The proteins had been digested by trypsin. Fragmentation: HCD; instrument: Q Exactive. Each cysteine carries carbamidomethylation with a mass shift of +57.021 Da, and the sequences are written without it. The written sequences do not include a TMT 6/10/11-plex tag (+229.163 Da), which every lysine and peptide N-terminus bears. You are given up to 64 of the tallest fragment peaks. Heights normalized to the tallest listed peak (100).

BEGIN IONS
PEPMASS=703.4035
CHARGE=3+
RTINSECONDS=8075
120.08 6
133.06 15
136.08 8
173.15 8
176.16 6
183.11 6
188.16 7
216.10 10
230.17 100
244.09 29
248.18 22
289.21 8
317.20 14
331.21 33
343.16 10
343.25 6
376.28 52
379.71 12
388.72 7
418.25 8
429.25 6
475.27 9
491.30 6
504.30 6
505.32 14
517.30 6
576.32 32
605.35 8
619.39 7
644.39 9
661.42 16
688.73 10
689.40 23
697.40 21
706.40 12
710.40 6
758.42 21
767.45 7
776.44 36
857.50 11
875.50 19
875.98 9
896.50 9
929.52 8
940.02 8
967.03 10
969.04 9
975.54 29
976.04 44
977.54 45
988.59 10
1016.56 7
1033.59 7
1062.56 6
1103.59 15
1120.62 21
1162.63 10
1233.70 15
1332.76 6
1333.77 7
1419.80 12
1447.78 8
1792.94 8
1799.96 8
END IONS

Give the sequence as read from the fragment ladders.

Precursor neutral mass is 2107.189 Da (m/z 703.4035, charge state 3+).

y series from the C-terminal end, starting value H2O + H+ (19.018):
y1 376.28: +357.26 = K(+229.16)
y2 505.32: +129.04 = E
y3 661.42: +156.10 = R
y(n) 1033.59: +372.17 = maybe W + W
y(n) 1120.62: +87.03 = S
y(n) 1233.70: +113.08 = L/I
y(n) 1419.80: +186.10 = a mass that would fit S + V
Step from the final y ion to the whole peptide (MH+): 688.40 = a stretch that the mass alone does not identify

Reading from the N-terminal end, the b series starts at a proton (1.007):
b1 317.20: +316.19 = S with the terminal +229.16
b2 418.25: +101.05 = T
b3 475.27: +57.02 = G
b4 576.32: +101.05 = T
b5 689.40: +113.08 = L/I
b6 776.44: +87.04 = S
b7 875.50: +99.06 = V
b8 988.59: +113.09 = L/I
b(n) 1332.76: +344.17 = a stretch that the mass alone does not identify
b(n) 1447.78: +115.02 = D
From the end of the b ladder to the whole peptide (MH+, less water): 642.41 = a stretch that the mass alone does not identify

Between the cleavages of b 1332.76 and y 1033.59, by the precursor mass: 257.15 = a mass that would fit R + T

Partial sequence: STGTLSVLS<gap 257.15>DREK. L is written for L/I.

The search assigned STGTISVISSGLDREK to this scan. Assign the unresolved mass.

257.15 = SGL (calculated 257.138)
The whole peptide comes to 2107.189 Da, against 2107.189 measured.

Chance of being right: 99%
Annotation:
230.17	cleaved tag
289.21	a1+
317.20	b1+
331.21	y3++
376.28	y1+
418.25	b2+
475.27	b3+
505.32	y2+
517.30	y7++
576.32	b4+
644.39	y3-NH3+
661.42	y3+
689.40	b5+
697.40	p-H2O+++
710.40	y11++
758.42	b6-H2O+
776.44	b6+
857.50	b7-H2O+
875.50	b7+
896.50	y15++
929.52	y6-NH3+
988.59	b8+
1016.56	y7-NH3+
1033.59	y7+
1103.59	y8-NH3+
1120.62	y8+
1233.70	y9+
1332.76	b12+
1333.77	b12+ iso1
1419.80	y11+
1447.78	b13+